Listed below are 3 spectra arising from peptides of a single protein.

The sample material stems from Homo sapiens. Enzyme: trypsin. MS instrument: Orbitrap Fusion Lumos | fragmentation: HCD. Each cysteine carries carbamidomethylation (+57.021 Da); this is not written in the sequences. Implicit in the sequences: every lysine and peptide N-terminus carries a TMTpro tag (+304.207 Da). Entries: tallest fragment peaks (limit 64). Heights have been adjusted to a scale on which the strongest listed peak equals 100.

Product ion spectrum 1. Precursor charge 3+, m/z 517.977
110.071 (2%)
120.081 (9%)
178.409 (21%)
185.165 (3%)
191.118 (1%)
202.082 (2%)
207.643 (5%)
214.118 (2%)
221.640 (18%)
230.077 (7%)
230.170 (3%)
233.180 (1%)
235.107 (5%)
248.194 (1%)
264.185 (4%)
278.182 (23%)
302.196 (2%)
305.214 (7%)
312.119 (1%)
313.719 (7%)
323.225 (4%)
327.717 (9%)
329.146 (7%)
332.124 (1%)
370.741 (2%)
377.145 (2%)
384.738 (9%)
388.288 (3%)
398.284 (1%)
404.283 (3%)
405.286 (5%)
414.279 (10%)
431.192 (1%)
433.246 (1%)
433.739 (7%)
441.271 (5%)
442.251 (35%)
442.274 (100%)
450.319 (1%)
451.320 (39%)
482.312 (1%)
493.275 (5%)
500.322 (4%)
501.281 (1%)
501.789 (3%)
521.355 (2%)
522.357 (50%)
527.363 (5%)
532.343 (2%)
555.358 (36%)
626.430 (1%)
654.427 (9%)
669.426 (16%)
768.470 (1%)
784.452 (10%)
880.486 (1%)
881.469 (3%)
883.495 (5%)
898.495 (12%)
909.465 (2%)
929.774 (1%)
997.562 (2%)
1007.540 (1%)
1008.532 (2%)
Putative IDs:
* HIVNDFAK - 0.99
Assigned peaks: 110.07 imm H | 120.08 imm F | 202.08 int. ND-CO | 214.12 int. VN | 221.64 b1++ | 230.08 int. ND | 278.18 b2++ | 305.21 whole tag | 327.72 b3++ | 329.15 int. VND | 377.15 int. NDF | 384.74 b4++ | 414.28 a1 | 433.25 b5-H2O++ | 433.74 b5-NH3++ | 442.25 b5++ | 442.27 b1 | 451.32 y1 | 522.36 y2 | 527.36 a2 | 555.36 b2 | 626.43 a3 | 654.43 b3 | 669.43 y3 | 768.47 b4 | 784.45 y4 | 880.49 y5-H2O | 881.47 y5-NH3 | 883.50 b5 | 898.50 y5 | 997.56 y6

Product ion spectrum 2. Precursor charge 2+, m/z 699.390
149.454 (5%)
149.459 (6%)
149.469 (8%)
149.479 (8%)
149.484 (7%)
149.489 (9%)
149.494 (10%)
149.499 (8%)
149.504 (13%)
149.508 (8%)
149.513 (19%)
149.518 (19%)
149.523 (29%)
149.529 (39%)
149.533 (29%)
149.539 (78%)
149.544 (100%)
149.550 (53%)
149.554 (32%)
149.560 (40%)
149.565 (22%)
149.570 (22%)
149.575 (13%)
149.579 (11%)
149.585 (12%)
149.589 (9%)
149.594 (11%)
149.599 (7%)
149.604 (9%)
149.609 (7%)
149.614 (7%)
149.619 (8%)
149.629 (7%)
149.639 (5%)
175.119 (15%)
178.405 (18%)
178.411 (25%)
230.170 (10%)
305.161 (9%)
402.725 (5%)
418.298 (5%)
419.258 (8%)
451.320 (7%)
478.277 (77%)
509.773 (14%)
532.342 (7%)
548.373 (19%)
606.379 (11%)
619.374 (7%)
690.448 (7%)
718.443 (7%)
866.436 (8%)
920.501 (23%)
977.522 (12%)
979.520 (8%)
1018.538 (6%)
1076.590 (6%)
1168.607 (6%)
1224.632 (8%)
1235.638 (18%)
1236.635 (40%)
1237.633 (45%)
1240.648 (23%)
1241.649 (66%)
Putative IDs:
* NLSVSDGVFR - 0.99
Assigned peaks: 175.12 y1 | 305.16 y2-NH3 | 419.26 b1 | 478.28 y4 | 532.34 b2 | 619.37 b3 | 690.45 a4 | 718.44 b4 | 866.44 y8 | 920.50 b6 | 977.52 b7 | 979.52 y9 | 1076.59 b8

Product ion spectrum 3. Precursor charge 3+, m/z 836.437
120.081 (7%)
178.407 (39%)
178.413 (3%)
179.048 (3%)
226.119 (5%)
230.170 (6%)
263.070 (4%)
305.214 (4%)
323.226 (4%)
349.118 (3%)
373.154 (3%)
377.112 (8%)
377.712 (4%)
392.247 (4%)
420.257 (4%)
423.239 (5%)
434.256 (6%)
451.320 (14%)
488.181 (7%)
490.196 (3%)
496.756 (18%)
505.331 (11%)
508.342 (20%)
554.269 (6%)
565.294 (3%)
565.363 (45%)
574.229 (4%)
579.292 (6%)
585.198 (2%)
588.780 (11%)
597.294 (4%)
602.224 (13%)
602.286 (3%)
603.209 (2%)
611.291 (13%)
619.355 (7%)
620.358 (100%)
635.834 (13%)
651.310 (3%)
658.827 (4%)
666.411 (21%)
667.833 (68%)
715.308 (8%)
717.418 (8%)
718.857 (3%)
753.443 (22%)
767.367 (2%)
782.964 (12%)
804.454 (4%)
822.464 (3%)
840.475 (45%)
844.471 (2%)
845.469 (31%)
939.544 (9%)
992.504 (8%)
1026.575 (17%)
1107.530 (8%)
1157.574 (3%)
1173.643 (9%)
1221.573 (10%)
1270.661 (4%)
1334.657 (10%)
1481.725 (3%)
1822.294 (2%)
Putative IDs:
* SLDPQM(ox)DNLFSVSSTGGK - 0.99
Assigned peaks: 120.08 imm F | 226.12 int. PQ | 263.07 int. M(ox)D | 305.21 whole tag | 373.15 int. PQM(ox) | 377.11 int. M(ox)DN | 392.25 b1 | 451.32 y1 | 488.18 int. DPQM(ox) | 490.20 int. M(ox)DNL | 505.33 b2 | 508.34 y2 | 565.36 y3 | 602.22 int. PQM(ox)DN | 620.36 b3 | 666.41 y4 | 715.31 int. PQM(ox)DNL | 753.44 y5 | 822.46 y6-H2O | 840.48 y6 | 845.47 b5 | 939.54 y7 | 992.50 b6 | 1026.58 y8 | 1107.53 b7 | 1157.57 b8-CH4SO | 1173.64 y9 | 1221.57 b8 | 1270.66 b9-CH4SO | 1334.66 b9 | 1481.73 b10

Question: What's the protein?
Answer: Protocadherin Fat 1 (FAT1, Q14517).